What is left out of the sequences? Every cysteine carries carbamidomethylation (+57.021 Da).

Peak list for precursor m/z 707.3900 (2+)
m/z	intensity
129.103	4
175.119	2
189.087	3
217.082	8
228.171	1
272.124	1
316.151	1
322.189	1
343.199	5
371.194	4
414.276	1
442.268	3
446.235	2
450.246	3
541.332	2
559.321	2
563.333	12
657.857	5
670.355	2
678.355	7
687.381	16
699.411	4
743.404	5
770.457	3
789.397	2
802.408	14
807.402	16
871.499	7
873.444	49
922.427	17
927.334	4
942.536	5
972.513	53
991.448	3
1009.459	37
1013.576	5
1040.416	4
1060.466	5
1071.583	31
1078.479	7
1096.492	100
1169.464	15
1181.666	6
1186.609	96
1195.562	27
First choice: VKDVVADQLGVDR (confident, 99%)
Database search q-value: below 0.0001
Source protein: Acyl carrier protein (BN1205_049030, A0A0F7UYG5)
Location: 110-122
Neutral mass: 1412.765 Da
Residues the ladder does not order: G10-D12
Assignments:
129.103	4	?
175.119	2	y(1)
189.087	3	?
217.082	8	?
228.171	1	b(2)
272.124	1	int GVD
316.151	1	?
322.189	1	?
343.199	5	b(3)
371.194	4	?
414.276	1	?
442.268	3	b(4)
446.235	2	y(4)
450.246	3	?
541.332	2	b(5)
559.321	2	y(5)
563.333	12	?
657.857	5	y(12)++
670.355	2	y(6)-NH3
678.355	7	?
687.381	16	y(6)
699.411	4	?
743.404	5	?
770.457	3	?
789.397	2	?
802.408	14	y(7)
807.402	16	?
871.499	7	?
873.444	49	y(8)
922.427	17	?
927.334	4	?
942.536	5	?
972.513	53	y(9)
991.448	3	?
1009.459	37	?
1013.576	5	?
1040.416	4	?
1060.466	5	?
1071.583	31	y(10)
1078.479	7	?
1096.492	100	?
1169.464	15	?
1181.666	6	?
1186.609	96	y(11)
1195.562	27	?

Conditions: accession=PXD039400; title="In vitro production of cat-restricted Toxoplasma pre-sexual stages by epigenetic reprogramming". Organisms in this study: Homo sapiens and Toxoplasma gondii RH. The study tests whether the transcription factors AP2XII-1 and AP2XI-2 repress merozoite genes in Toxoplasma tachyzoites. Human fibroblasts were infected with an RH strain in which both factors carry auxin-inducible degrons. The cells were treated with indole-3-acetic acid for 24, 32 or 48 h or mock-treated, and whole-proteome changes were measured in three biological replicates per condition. Sample details: strain: RH AP2XII-1 mAID / AP2XI-2 mAID; material: infected human foreskin fibroblast cells; genotype: AP2XII-1 and AP2XI-2 conditional double knockdown (auxin-inducible degron); treatment: indole-3-acetic acid (AP2 depletion); time: 48 h; medium: DMEM with 10% fetal bovine serum. Protein digestion was performed with trypsin. The measurements were made on Q Exactive HF.